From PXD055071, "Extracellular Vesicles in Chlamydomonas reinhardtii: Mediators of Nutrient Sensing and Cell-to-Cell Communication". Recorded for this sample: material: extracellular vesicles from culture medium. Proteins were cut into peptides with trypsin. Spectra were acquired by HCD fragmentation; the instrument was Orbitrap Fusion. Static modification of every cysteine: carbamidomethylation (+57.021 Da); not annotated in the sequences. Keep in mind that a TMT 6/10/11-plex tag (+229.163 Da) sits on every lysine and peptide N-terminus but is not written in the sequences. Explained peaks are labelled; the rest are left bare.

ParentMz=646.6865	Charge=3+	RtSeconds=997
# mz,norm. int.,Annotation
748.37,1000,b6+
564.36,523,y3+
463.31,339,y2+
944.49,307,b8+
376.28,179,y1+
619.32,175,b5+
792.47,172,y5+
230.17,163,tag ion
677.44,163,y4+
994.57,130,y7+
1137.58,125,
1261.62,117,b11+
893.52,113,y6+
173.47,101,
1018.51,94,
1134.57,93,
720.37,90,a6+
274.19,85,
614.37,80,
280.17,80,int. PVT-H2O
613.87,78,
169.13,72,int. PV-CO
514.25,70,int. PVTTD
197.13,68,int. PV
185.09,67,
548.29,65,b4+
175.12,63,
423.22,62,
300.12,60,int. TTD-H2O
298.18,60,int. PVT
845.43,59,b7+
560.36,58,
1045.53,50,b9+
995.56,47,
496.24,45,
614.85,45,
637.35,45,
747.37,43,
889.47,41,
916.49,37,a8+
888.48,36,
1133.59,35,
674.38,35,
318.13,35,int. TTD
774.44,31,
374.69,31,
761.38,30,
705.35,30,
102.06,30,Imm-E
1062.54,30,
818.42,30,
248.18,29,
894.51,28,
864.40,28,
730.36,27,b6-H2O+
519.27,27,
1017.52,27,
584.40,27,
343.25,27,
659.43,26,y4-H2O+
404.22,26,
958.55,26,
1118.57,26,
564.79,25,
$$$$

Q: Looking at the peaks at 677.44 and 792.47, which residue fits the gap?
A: A gap of 115.03 fits aspartate (D), residue mass 115.03.

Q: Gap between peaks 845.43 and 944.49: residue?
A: Spacing 99.06 -> valine (V), residue mass 99.07.

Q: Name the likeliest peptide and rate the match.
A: SSGSAEPVTTDITSK
Match confidence: confident
Next best: none in contention

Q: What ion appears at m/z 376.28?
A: The peak at m/z 376.28 is assigned to y1+, which represents the last residue (K), charge 1+.

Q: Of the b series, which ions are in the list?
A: b4, b5, b6, b7, b8, b9 and b11.

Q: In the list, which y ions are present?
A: y1, y2, y3, y4, y5, y6 and y7.

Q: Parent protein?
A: Alpha-1,4 glucan phosphorylase (PHOA, Q2VA40), residues 50 to 64.